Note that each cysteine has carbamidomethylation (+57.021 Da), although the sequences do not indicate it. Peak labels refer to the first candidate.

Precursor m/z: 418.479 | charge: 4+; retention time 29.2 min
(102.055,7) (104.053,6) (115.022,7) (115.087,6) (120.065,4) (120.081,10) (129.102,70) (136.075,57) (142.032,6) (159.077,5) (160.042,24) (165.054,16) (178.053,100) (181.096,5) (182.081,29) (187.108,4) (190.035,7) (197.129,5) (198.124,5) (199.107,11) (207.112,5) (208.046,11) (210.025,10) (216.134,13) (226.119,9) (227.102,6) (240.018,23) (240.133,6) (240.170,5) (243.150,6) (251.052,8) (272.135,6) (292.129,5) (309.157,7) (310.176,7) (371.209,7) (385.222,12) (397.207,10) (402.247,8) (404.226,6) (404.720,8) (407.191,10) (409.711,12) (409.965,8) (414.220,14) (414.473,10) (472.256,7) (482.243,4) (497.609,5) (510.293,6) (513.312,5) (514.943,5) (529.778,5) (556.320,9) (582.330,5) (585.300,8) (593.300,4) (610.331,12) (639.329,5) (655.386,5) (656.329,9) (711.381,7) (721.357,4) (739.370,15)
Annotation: 102.055 (imm E) | 104.053 (imm M) | 129.102 (b2^2) | 136.075 (imm Y) | 182.081 (y1) | 199.107 (y3^2) | 240.170 (b2-NH3) | 243.150 (b4^2) | 310.176 (y2) | 371.209 (b3-NH3) | 397.207 (y3) | 414.220 (p-NH3^4) | 414.473 (p-NH3^4 13C) | 510.293 (y4) | 514.943 (y12^3) | 529.778 (y8^2) | 585.300 (y9-NH3^2) | 639.329 (y5)
Top hit: KKMPQYQKELSKY
Confidence: 0.99
Molecular formula: C76H123N19O21S
Matched intensity: 36%
Bonds covered: 9 of 12
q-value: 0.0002
Protein: Syntaxin-binding protein 1 (STXBP1, P61764)
Position in protein: 332-344
Observed mass: 1669.887 Da
Residues the ladder does not order: M3-P4, Y6-K8

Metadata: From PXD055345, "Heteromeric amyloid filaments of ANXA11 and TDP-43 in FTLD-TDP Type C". Taxon: Homo sapiens. Sample conditions: material: prefrontal cortex, sarkosyl-insoluble filament extract; clinical group: FTLD-TDP type C; extract: sarkosyl-insoluble, chymotrypsin digest; fraction: 1. Protease for the digest: chymotrypsin. Measured on Q Exactive Plus (HCD).